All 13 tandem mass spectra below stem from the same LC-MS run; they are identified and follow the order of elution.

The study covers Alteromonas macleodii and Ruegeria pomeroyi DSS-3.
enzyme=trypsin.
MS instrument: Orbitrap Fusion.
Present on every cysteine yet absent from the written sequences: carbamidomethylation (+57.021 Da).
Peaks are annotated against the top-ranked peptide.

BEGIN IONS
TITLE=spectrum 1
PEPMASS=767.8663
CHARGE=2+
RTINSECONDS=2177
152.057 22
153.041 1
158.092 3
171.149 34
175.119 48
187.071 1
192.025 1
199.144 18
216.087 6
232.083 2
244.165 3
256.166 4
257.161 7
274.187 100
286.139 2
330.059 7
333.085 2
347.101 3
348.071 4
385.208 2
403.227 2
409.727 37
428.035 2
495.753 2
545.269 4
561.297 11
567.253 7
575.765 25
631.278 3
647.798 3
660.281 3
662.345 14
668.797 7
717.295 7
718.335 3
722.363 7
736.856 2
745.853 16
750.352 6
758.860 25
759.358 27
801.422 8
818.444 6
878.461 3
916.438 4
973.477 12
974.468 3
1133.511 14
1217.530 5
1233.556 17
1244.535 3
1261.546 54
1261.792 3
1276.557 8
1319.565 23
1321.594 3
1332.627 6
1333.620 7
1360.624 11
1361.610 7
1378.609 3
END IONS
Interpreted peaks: y1 175.12, y2 274.19, y3 403.23, y5 561.30, y6 662.35, y7 818.44, y7++ 409.73, y9++ 495.75, y10++ 575.77, y12++ 668.80, y13++ 718.34, b2 199.14, b3 256.17, b4 385.21, b7 717.30, b12 1261.55, b12++ 631.28, b13 1360.62, y1-NH3 158.09, y2-NH3 257.16, y7-NH3 801.42, y8-NH3 916.44, y9-NH3 973.48, y10-NH3 1133.51, y10-NH3++ 567.25, y12-NH3 1319.57, y12-NH3++ 660.28, a2 171.15, a12 1233.56, a13 1332.63, prec-H2O++ 758.86, prec-NH3++ 759.36, int GE 187.07, int VGE 286.14, int CGD 333.09, int GEC 347.10, a13 isotope 1333.62
Possible peptides:
1. VVGECGDRTGTEVR - confident, 99%

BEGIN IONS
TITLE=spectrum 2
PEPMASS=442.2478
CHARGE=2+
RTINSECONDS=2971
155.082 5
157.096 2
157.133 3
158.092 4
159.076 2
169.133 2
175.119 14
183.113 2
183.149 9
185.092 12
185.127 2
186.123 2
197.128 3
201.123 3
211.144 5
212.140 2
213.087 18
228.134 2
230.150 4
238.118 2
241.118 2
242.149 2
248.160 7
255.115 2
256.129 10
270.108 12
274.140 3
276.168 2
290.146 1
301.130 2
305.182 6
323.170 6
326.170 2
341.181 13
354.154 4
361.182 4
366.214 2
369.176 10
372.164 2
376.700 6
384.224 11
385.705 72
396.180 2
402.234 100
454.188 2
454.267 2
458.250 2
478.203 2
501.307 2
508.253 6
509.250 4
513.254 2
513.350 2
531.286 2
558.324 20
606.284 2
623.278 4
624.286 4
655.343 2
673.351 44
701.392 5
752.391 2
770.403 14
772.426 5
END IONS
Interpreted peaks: y2 248.16, y3 305.18, y4 402.23, y5 501.31, y6 558.32, y7 673.35, y8 770.40, y8++ 385.71, b2 211.14, b3 326.17, y2-H2O 230.15, y4-H2O 384.22, y5-H2O++ 242.15, y7-H2O 655.34, y8-H2O 752.39, y8-H2O++ 376.70, a2 183.15, int PG 155.08, int GV 157.10, int GT 159.08, int VP-CO 169.13, int PD-CO 185.09, int VP 197.13, int PD 213.09, int PGT-H2O 238.12, int PGT 256.13, int PDG 270.11, int PDGV 369.18
Possible peptides:
1. LPDGVPGTK - confident, 99%

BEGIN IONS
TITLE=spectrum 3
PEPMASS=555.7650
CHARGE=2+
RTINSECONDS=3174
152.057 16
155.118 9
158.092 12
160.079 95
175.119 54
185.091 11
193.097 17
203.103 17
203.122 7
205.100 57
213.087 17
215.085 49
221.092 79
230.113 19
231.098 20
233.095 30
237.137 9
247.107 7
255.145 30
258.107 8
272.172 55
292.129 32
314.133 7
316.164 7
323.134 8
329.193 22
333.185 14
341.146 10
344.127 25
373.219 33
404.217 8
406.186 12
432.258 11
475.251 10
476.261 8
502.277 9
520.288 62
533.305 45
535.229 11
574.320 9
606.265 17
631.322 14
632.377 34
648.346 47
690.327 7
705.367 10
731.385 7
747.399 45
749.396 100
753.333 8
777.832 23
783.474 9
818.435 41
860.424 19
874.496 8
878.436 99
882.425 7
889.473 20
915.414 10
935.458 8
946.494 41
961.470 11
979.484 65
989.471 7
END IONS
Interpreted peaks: y1 175.12, y2 272.17, y3 373.22, y4 520.29, y5 648.35, y6 749.40, y7 878.44, y8 979.48, b2 233.10, y1-NH3 158.09, y2-NH3 255.15, y4-H2O 502.28, y5-NH3 631.32, y5-NH3++ 316.16, y6-H2O 731.39, y7-H2O 860.42, y8-H2O 961.47, b2-H2O 215.09, b3-H2O 344.13, a2 205.10, int TE-CO 203.10, int TE-H2O 213.09, int TQ 230.11, int TE 231.10
Possible peptides:
1. MTETQFTPR - confident, 99%
Looks chimeric with: YGAADVTVSAR, 2+, precursor 555.28. Ions: b2 221.09, b3 292.13, y3 333.19, y4 432.26, y5 533.31, y6 632.38, y7 747.40, y8 818.44, y9 889.47, y10 946.49

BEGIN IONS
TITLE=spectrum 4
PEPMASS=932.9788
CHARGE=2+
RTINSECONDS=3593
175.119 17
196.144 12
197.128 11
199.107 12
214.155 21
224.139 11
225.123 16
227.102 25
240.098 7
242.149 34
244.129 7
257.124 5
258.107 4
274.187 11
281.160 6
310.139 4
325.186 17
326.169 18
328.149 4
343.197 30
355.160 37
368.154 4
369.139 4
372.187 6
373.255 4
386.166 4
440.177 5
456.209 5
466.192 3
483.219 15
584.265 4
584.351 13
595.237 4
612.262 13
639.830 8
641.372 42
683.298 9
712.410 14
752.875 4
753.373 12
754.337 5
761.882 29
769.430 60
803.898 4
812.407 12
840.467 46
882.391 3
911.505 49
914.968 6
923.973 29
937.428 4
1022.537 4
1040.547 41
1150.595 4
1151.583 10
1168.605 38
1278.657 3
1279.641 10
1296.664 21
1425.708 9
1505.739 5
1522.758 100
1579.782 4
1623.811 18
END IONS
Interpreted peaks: y1 175.12, y2 274.19, y3 373.26, y5 584.35, y6 641.37, y7 712.41, y8 769.43, y9 840.47, y10 911.51, y11 1040.55, y12 1168.61, y13 1296.66, y14 1425.71, y15 1522.76, y15++ 761.88, y16 1623.81, y16++ 812.41, b2 242.15, b3 343.20, y11-H2O 1022.54, y12-H2O 1150.60, y12-NH3 1151.58, y13-H2O 1278.66, y13-NH3 1279.64, y13-H2O++ 639.83, y15-NH3 1505.74, y15-H2O++ 752.88, y15-NH3++ 753.37, y16-NH3++ 803.90, b2-H2O 224.14, b2-NH3 225.12, b3-H2O 325.19, b3-NH3 326.17, b8-NH3 937.43, a2 214.16, prec-H2O++ 923.97, int TP 199.11, int PE 227.10, int EQ-H2O 240.10, int QQ 257.12, int EQ 258.11, int TPE-H2O 310.14, int TPE 328.15, int PEQ 355.16, int EQQ-H2O 368.15, int EQQ 386.17, int TPEQ 456.21, int PEQQ 483.22, int PEQQE 612.26, int PEQQEA 683.30
Possible peptides:
1. QLTPEQQEAAGAGPNVVR - confident, 99%

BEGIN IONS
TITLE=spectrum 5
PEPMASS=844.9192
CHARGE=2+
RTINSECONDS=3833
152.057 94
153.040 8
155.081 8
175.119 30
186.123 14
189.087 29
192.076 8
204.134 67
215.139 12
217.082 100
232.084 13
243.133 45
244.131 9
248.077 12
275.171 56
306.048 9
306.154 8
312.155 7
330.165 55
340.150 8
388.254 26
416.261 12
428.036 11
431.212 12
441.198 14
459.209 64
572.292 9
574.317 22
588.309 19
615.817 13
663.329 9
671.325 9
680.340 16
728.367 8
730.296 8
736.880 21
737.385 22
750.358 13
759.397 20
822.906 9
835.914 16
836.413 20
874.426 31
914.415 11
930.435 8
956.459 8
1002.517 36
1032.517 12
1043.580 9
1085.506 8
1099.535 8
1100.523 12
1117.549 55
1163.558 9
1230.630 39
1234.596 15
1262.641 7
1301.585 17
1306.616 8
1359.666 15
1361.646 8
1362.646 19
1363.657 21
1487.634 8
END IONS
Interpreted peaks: y2 204.13, y3 275.17, y4 388.25, y6 574.32, y8 759.40, y9 874.43, y10 1002.52, y11 1117.55, y12 1230.63, y12++ 615.82, y13 1359.67, y13++ 680.34, y14++ 736.88, b2 217.08, b3 330.17, b4 459.21, b5 572.29, b8 930.44, b12 1301.59, y2-H2O 186.12, y11-H2O 1099.54, y11-NH3 1100.52, y14-NH3++ 728.37, b3-H2O 312.16, b4-H2O 441.20, a2 189.09, a4 431.21, prec-H2O++ 835.91, prec-NH3++ 836.41, int EL-CO 215.14, int EL 243.13, int DK 244.13, y14++ isotope 737.39
Possible peptides:
1. SELEIDKDNAGELAGK - confident, 99%

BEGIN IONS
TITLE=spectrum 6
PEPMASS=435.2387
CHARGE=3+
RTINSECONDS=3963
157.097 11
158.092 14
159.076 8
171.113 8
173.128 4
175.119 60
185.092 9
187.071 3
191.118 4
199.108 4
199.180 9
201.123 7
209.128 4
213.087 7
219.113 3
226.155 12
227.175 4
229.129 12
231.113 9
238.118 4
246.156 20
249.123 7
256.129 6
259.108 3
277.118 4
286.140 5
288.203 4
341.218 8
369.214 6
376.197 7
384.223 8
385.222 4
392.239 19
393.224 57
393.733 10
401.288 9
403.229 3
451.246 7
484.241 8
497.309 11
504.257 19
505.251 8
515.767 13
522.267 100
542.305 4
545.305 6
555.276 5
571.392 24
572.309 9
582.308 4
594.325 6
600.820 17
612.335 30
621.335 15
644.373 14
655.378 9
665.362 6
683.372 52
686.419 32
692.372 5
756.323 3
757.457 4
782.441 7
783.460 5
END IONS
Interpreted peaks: y1 175.12, y2 246.16, y3 393.22, y4 522.27, y5 621.34, y6 692.37, b2 226.16, b4 384.22, b5 497.31, b6 612.34, b7 683.37, b8 782.44, y1-NH3 158.09, y2-NH3 229.13, y3-NH3 376.20, y4-H2O 504.26, b2-NH3 209.13, b6-H2O 594.33, b7-H2O 665.36, a7 655.38, int TG 159.08, int GI 171.11, int DA 187.07, int FA-CO 191.12, int PT 199.11, int FA 219.11, int PTG-H2O 238.12, int EF-CO 249.12, int PTG 256.13, int EF-H2O 259.11, int EF 277.12, int GID 286.14, int PTGI 369.21, int PTGID 484.24, int PTGIDA 555.28
Possible peptides:
1. KPTGIDAVEFAR - confident, 99%

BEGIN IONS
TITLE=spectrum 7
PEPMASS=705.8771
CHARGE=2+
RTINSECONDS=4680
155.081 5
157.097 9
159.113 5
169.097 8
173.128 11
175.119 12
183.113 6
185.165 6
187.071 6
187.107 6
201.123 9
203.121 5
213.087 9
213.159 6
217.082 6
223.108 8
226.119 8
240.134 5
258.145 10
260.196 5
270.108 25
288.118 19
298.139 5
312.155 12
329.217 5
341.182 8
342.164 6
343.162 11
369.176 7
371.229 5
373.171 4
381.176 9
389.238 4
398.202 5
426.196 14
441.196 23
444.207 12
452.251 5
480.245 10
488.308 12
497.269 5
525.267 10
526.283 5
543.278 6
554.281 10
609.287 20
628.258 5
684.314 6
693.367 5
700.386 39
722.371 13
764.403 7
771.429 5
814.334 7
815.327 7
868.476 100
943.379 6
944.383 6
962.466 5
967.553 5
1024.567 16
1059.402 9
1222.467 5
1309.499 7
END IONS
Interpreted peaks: y2 260.20, y3 389.24, y4 488.31, y6 700.39, y7 771.43, y8 868.48, y9 967.55, y10 1024.57, b2 187.07, b3 288.12, b5 444.21, b6 543.28, y3-H2O 371.23, b3-H2O 270.11, b4-H2O 369.18, b5-H2O 426.20, b6-H2O 525.27, int VG 157.10, int PA 169.10, int TV-CO 173.13, int TV-H2O 183.11, int TV 201.12, int PD 213.09, int DT 217.08, int TVG-H2O 240.13, int TVG 258.15, int PDV 312.16, int DTVG 373.17, int PAPD 381.18, int PDVE 441.20, int PAPDV 480.25, int PDVEI 554.28, int PAPDVE 609.29
Possible peptides:
1. ADTVGVPAPDVEIK - confident, 99%

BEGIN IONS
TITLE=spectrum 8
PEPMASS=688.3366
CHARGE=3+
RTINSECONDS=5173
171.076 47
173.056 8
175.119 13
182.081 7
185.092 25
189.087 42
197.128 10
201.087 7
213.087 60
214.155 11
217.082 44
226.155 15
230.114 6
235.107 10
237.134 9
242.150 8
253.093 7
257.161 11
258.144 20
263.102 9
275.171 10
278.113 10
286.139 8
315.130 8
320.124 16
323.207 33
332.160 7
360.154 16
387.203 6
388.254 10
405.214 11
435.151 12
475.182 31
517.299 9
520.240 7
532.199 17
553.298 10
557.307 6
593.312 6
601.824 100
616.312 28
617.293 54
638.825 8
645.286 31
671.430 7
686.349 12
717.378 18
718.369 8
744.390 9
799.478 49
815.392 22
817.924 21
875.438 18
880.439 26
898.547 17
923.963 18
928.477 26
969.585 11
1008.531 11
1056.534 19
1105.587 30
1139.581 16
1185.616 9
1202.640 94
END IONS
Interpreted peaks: y2 275.17, y3 388.25, y4 517.30, y6 717.38, y7 880.44, y8 1008.53, y9 1105.59, y9++ 553.30, y10 1202.64, y10++ 601.82, y13++ 744.39, y14++ 817.92, y15++ 875.44, y16++ 923.96, y16+++ 616.31, b2 217.08, y2-H2O 257.16, y2-NH3 258.14, y10-NH3 1185.62, y10-NH3++ 593.31, a2 189.09, a3 286.14, int DG 173.06, int DP-CO 185.09, int AE 201.09, int DP 213.09, int LQ-CO 214.16, int PK 226.16, int YA 235.11, int LQ 242.15, int DF 263.10, int FDG 320.12, int PPK 323.21, int PDF 360.15, int DFDG 435.15, int DPDF 475.18, int PDFDG 532.20, int PPKYA 557.31, int PDFDGL 645.29, int PPKYAE 686.35
Possible peptides:
1. TDPDFDGLPPKYAEELQK - confident, 99%

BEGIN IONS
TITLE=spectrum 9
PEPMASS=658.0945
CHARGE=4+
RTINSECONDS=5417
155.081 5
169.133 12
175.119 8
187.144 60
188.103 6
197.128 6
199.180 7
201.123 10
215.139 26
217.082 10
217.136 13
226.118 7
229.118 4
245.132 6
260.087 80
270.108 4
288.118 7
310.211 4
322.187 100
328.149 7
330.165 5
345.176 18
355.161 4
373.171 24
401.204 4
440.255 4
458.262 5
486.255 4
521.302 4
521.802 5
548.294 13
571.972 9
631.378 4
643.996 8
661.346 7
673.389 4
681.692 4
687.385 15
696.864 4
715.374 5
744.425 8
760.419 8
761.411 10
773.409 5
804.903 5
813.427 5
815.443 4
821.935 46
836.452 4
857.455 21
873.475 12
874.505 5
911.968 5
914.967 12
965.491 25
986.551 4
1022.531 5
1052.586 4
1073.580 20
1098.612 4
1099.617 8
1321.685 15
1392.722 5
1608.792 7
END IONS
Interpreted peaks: y1 175.12, y2 322.19, y12++ 687.39, y14++ 773.41, y15++ 821.94, y15+++ 548.29, y16++ 857.46, y16+++ 571.97, y17++ 914.97, y18++ 965.49, y18+++ 644.00, y19+++ 681.69, y20+++ 715.37, b3 260.09, b4 373.17, b5 486.26, y15-NH3++ 813.43, b4-H2O 355.16, a4 345.18, a5 458.26, int PG 155.08, int IT-CO 187.14, int IT-H2O 197.13, int DL-CO 201.12, int IT 215.14, int TD 217.08, int APG 226.12, int DL 229.12, int PGD 270.11, int TDA 288.12, int ITD 330.17, int ITDA 401.20
Possible peptides:
1. SGDLITITDAPGDKTNIRPAGVDFR - confident, 99%

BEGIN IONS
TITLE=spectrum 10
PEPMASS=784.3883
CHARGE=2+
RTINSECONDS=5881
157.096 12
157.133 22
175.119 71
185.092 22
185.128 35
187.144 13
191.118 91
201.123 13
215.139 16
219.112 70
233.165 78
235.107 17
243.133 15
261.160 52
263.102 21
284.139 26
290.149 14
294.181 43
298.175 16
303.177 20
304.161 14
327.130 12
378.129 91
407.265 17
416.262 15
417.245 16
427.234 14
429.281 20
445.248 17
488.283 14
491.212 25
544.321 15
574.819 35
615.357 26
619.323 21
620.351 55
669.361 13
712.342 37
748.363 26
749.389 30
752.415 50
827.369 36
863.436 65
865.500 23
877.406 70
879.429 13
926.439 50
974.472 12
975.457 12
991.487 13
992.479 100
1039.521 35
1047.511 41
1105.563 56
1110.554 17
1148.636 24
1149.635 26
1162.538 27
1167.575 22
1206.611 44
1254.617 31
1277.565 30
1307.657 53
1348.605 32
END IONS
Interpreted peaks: y1 175.12, y5 712.34, y6 827.37, y7 926.44, y8 1039.52, y9 1110.55, y10 1167.58, y11 1254.62, b2 185.13, a2 157.13
Possible peptides:
1. LAESGAIVDYLCTR - probable, 90%
Looks chimeric with: AFADDGIEEMALER, 2+, precursor 783.86. Ions: b2 219.11, b3 290.15, y2 304.16, y3 417.25, y4 488.28, y5 619.32, y6 748.36, y7 877.41, y9 1047.51, y10 1162.54, y11 1277.57, y12 1348.61

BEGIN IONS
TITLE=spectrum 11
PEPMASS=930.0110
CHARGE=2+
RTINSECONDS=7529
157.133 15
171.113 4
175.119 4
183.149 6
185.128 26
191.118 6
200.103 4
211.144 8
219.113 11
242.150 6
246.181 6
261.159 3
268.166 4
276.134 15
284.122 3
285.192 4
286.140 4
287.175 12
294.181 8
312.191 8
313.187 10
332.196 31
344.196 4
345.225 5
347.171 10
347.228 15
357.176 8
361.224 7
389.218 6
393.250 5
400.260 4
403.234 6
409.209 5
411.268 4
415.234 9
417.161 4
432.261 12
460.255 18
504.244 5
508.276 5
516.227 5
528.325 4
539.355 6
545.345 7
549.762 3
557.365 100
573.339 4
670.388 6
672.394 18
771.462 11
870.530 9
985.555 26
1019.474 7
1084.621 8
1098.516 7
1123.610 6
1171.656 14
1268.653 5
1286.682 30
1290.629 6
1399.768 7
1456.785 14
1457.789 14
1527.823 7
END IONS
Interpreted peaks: y2 246.18, y3 347.23, y5 557.37, y6 672.39, y7 771.46, y8 870.53, y9 985.56, y10 1084.62, y11 1171.66, y12 1286.68, y13 1399.77, y14 1456.79, y15 1527.82, b2 185.13, b3 332.20, b4 403.23, b5 460.26, b6 573.34, y5-H2O 539.36, a2 157.13, a5 432.26, a6 545.35, int GI 171.11, int PL-CO 183.15, int FA-CO 191.12, int PL 211.14, int FA 219.11, int AGI 242.15, int LF 261.16, int FAG 276.13, int GID 286.14, int PLT-H2O 294.18, int PLT 312.19, int AGID 357.18, int LFAG 389.22, int DSVD 417.16, y14 isotope 1457.79
Possible peptides:
1. ALFAGIDSVDVVDPLTVK - confident, 99%
Looks chimeric with: AASRPVNDSAEVAQVGTISANGESEIGR, 3+, precursor 929.12. Ions: y1 175.12, y3 345.23, y10 1019.47, b11 1098.52, y13 1290.63

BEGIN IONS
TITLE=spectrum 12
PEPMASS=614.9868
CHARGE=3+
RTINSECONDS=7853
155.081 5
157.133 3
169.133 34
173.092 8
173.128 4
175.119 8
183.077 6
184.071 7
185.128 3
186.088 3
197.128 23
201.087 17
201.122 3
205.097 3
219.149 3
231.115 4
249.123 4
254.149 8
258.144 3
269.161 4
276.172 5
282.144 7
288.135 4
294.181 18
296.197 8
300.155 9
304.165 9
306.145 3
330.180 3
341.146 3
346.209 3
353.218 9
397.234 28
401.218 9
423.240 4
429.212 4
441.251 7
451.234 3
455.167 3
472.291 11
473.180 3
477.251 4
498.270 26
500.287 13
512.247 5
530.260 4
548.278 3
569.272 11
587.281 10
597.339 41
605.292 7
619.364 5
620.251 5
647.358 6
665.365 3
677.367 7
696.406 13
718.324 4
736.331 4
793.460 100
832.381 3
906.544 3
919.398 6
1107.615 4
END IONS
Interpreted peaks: y2 294.18, y3 441.25, y4 498.27, y5 597.34, y6 696.41, y7 793.46, y7++ 397.23, y8 906.54, y11 1107.62, b2 201.09, b3 300.16, b6 605.29, b7 736.33, y2-H2O 276.17, y3-H2O 423.24, b2-H2O 183.08, b3-H2O 282.14, b4-H2O 429.21, b5-H2O 530.26, b6-H2O 587.28, b7-H2O 718.32, b10-H2O 919.40, a2 173.09, int PV-CO 169.13, int SI-CO 173.13, int PV 197.13, int SI 201.12, int GF 205.10, int FT-H2O 231.12, int FT 249.12, int GSI 258.14, int FTG-H2O 288.14, int PVV 296.20, int VGF 304.17, int FTG 306.15, int PVVG 353.22, int VGFF 451.23, int PVVGF 500.29, int PVVGFF 647.36
Possible peptides:
1. EAVFTGMGGSIPVVGFFK - confident, 99%

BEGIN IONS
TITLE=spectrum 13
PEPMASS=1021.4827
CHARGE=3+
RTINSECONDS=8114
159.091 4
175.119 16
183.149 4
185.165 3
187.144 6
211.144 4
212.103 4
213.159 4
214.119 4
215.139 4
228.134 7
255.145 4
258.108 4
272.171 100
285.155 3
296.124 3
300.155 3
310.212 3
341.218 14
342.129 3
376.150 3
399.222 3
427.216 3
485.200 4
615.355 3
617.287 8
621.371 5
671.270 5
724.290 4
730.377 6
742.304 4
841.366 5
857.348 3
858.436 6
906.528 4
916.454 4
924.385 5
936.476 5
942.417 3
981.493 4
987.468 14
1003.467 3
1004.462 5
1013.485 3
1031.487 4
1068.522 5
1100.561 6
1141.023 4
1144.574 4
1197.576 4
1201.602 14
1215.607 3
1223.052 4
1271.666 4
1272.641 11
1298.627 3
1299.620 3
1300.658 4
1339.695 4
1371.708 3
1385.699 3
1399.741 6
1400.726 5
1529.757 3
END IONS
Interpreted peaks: y1 175.12, y2 272.17, y5 617.29, y6 730.38, y7 858.44, y8 987.47, y9 1100.56, y10 1201.60, y12 1371.71, b2 228.13, b3 341.22, y2-NH3 255.15, b8-H2O 1003.47, b8-NH3 1004.46, int IT-CO 187.14, int PN 212.10, int IT 215.14, int EQ 258.11, int EAV 300.16, int PNGTD 485.20, imm. W 159.09
Possible peptides:
1. LNITDMFWPNGTDGEAVTIEQIETDPR - probable, 90%